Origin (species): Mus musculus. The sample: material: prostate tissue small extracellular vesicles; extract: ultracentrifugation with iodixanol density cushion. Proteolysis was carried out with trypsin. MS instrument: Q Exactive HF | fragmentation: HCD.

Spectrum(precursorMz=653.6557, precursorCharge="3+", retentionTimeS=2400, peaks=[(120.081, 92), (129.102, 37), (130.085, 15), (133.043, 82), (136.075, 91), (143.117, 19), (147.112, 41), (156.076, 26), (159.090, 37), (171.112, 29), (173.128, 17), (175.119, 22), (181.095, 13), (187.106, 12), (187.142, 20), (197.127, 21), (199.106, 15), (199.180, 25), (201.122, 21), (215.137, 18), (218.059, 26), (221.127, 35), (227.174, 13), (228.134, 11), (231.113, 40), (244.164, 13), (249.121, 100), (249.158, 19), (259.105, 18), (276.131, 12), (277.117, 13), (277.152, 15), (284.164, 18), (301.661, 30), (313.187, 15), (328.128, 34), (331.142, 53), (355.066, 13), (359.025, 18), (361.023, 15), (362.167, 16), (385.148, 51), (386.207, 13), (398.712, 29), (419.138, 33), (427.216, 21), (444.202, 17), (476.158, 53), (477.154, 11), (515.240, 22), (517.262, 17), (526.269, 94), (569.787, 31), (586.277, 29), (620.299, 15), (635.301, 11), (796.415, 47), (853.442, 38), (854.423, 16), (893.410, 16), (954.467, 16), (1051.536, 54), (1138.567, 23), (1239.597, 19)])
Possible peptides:
#1 EFC[Carbamidomethyl]GLITSPTGPLAAC[Carbamidomethyl]HK	almost certain, 99%
Mods: carbamidomethylation on C3 and carbamidomethylation on C16
Formula: C85H135N23O26S2
Theoretical neutral mass: 1957.9390 Da
Precursor error: +3.2 ppm
Bonds covered: 11 of 17
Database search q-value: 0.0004
Order not shown by the fragments: E1-F2, C3-I6, P12-L13, C16-H17
Explained peaks:
- y1, 147.112
- y3, 444.202
- y4, 515.240
- y5, 586.277
- y7, 796.415
- y7²⁺, 398.712
- y8, 853.442
- y8²⁺, 427.216
- y9, 954.467
- y10, 1051.536
- y10²⁺, 526.269
- y11, 1138.567
- y11²⁺, 569.787
- y12, 1239.597
- y12²⁺, 620.299
- b2, 277.117
- y1-H2O, 129.102
- y1-NH3, 130.085
- y10-H2O²⁺, 517.262
- b2-H2O, 259.105
- b3-H2O, 419.138
- b4-H2O, 476.158
- a2, 249.121
- GL-CO internal, 143.117
- GL internal, 171.112
- PT-H2O internal, 181.095
- IT-CO internal, 187.142
- IT-H2O internal, 197.127
- PT internal, 199.106
- LI-CO internal, 199.180
- IT internal, 215.137
- C[Carbamidomethyl]G internal, 218.059
- LI internal, 227.174
- C[Carbamidomethyl]GL internal, 331.142
- F immonium, 120.081
- C(cam) immonium, 133.043